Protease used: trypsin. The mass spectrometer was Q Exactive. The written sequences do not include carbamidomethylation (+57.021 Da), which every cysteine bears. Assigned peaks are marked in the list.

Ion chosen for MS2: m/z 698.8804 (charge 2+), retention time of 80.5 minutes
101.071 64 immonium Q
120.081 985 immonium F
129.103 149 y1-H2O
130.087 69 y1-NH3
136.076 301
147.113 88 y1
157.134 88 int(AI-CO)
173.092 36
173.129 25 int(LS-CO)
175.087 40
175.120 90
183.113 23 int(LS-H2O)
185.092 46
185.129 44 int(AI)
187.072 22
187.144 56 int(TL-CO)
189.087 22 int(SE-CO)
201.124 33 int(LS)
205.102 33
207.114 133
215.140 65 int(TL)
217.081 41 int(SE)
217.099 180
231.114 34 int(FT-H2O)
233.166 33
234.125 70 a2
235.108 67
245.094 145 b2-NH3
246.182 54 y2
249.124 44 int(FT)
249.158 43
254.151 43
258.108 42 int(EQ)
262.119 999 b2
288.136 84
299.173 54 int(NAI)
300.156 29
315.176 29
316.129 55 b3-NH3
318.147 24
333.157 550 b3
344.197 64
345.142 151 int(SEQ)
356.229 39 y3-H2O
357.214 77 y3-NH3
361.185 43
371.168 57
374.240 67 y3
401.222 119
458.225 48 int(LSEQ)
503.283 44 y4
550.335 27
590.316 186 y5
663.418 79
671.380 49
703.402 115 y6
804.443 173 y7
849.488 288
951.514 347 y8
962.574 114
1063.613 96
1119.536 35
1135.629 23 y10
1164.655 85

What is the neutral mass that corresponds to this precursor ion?
It is 1395.746 Da, since (m/z − 1.00728) × 2 gives that value.

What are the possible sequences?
{"FNAIFTLSEQVK": "99%"}